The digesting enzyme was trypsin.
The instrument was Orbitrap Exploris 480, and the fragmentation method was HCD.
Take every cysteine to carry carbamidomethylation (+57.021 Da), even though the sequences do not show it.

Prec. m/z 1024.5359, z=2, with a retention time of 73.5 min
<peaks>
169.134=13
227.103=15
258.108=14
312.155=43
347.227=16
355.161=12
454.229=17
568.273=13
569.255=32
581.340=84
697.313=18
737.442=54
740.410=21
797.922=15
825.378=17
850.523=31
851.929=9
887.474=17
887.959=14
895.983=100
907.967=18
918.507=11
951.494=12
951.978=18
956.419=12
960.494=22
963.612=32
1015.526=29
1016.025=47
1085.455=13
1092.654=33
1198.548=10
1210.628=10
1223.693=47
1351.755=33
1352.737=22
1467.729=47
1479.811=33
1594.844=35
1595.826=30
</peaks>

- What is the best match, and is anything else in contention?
  * AGEPVDQQMELLRPHLSK: secure

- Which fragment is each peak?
  227.103 -> internal EP | 258.108 -> b3 | 312.155 -> internal PVD | 347.227 -> y3 | 355.161 -> b4 | 454.229 -> b5 | 568.273 -> internal PVDQQ | 569.255 -> b6 | 581.340 -> y5 | 697.313 -> b7 | 737.442 -> y6 | 740.410 -> y12++ | 797.922 -> y13++ | 825.378 -> b8 | 850.523 -> y7 | 887.474 -> y15-NH3++ | 895.983 -> y15++ | 907.967 -> b16++ | 956.419 -> b9 | 960.494 -> y16++ | 963.612 -> y8 | 1015.526 -> p-H2O++ | 1016.025 -> p-NH3++ | 1085.455 -> b10 | 1092.654 -> y9 | 1198.548 -> b11 | 1223.693 -> y10 | 1351.755 -> y11 | 1467.729 -> b13 | 1479.811 -> y12 | 1594.844 -> y13